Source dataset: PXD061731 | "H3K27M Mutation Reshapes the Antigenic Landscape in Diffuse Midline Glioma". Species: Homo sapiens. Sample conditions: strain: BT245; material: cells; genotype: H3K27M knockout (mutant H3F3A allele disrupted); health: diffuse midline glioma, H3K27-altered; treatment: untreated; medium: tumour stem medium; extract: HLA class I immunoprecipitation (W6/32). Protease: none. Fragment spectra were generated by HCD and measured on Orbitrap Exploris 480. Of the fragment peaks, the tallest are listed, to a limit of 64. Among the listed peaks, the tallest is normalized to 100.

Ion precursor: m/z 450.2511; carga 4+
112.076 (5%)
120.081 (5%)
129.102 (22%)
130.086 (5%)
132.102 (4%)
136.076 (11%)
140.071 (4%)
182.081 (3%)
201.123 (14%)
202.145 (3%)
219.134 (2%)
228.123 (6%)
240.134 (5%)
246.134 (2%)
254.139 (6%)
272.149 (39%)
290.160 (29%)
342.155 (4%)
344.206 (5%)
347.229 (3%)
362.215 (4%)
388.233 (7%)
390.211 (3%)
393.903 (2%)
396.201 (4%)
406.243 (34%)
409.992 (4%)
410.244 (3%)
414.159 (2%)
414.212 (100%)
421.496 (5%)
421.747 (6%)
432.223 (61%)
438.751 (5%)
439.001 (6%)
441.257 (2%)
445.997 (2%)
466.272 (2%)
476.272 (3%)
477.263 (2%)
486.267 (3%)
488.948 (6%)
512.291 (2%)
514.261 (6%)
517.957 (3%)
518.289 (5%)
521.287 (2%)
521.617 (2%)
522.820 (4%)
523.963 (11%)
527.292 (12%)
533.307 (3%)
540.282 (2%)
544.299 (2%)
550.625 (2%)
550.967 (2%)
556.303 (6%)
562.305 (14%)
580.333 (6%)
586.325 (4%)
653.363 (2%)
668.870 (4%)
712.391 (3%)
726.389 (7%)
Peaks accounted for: a2+ 201.123 | b12+++ 527.292 | y12+++ 523.963 | Imm-Y 136.076 | b11++ 726.389 | b9++ 580.333 | b13+++ 556.303 | b4+ 514.261 | y13++++ iso1 421.747 | y13++++ 421.496 | Imm-F 120.081 | y1+ 132.102 | y9++ 586.325 | a4+ 486.267 | y4+ 476.272 | y3+ 347.229 | precursor-NH3++++ 445.997 | y2+ 219.134
Possible peptides:
1. DIREIFRTKYEKSL: confident, 99%
PTMs: none
Chemical formula: C81H132N22O24
Cleavages seen: 9 of 13
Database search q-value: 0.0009
Protein's organism: Homo sapiens
Order not shown by the fragments: R3-E4, F6-K9